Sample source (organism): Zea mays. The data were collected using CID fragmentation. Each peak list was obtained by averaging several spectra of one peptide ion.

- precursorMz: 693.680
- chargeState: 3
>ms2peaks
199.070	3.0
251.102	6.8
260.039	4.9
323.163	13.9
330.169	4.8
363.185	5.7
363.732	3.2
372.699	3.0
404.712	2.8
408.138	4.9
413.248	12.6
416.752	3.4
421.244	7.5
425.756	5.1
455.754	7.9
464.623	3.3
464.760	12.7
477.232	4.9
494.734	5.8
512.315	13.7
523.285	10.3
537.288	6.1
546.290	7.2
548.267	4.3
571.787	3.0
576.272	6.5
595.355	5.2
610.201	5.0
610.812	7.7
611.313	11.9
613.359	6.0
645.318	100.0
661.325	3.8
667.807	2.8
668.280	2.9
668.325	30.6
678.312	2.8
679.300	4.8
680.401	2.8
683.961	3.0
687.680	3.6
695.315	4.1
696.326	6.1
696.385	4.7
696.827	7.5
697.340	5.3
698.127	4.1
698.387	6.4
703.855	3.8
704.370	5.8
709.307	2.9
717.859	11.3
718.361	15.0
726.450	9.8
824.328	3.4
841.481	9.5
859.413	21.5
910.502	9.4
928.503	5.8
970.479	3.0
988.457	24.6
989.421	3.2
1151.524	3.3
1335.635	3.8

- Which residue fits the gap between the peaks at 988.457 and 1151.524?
  gap=163.067; residue=tyrosine (Y); residue mass=163.063

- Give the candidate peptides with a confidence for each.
  #1 NAKVVTIDSYEDVPANSEK (0.99)

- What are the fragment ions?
  645.32 [y6] | 668.33 [b12++] | 988.46 [y9] | 859.41 [y8] | 718.36 [b13++ isotope] | 323.16 [y6++] | 512.32 [b5] | 464.76 [b9++] | 413.25 [b4] | 717.86 [b13++] | 726.45 [b7] | 841.48 [b8] | 910.50 [b9-H2O] | 455.75 [b9-H2O++] | 610.81 [b11++] | 421.24 [b8++] | 546.29 [b10++] | 251.10 [int SY] | 576.27 [y10++] | 537.29 [b10-H2O++] | 613.36 [b6] | 494.73 [y9++] | 928.50 [b9] | 363.19 [y3] | 595.36 [b6-H2O] | 408.14 [int YED] | 477.23 [y4] | 330.17 [int TID] | 548.27 [y5] | 1335.64 [b12] | 687.68 [parent-H2O+++] | 1151.52 [y10] | 363.73 [b7++] | 372.70 [y7++] | 668.28 [y12-H2O++]

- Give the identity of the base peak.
  m/z 645.318, ion y6, the last 6 residues (PANSEK), charge 1+.

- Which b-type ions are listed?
  b4, b5, b6, b7, b8, b9, b10, b11, b12 and b13.

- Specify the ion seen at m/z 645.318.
  That's y6 at m/z 645.318, in other words the last 6 residues (PANSEK), charge 1+.